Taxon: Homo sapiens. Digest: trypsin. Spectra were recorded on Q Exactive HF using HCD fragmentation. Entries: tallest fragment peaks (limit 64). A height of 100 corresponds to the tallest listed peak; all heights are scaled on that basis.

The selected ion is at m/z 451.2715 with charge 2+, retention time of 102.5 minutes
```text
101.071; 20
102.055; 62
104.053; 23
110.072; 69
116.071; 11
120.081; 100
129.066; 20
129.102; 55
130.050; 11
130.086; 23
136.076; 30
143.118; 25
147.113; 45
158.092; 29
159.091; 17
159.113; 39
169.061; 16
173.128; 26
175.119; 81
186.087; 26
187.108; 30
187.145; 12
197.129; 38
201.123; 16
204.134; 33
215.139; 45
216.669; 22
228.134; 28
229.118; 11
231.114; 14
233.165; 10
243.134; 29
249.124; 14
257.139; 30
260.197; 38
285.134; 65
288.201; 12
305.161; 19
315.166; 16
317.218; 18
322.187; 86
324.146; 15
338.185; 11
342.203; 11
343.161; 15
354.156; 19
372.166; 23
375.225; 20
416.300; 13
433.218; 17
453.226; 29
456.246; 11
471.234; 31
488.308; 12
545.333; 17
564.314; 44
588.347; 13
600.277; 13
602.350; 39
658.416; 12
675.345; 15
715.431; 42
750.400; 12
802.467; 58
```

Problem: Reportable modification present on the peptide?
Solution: Negative.

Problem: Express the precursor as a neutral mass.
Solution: M = (m/z − 1.00728) × 2 = 900.528 Da.

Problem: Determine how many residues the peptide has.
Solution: Length: 8 residues.

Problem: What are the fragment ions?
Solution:
y7	802.467
y1-H2O	129.102
y1	147.113
y6	715.431
a2	159.113
y5	602.350
y2	260.197
b2	187.108
y1-NH3	130.086
y3	375.225
y4	488.308

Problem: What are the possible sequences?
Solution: VSINIDLK
Confidence in the match: near certain, 99%
Further peaks fit a co-eluting peptide: HFSVEGQLEFR [z=3] - y1 175.119, b2 285.134, y2 322.187, b3 372.166, b4 471.234, y4 564.314, b5 600.277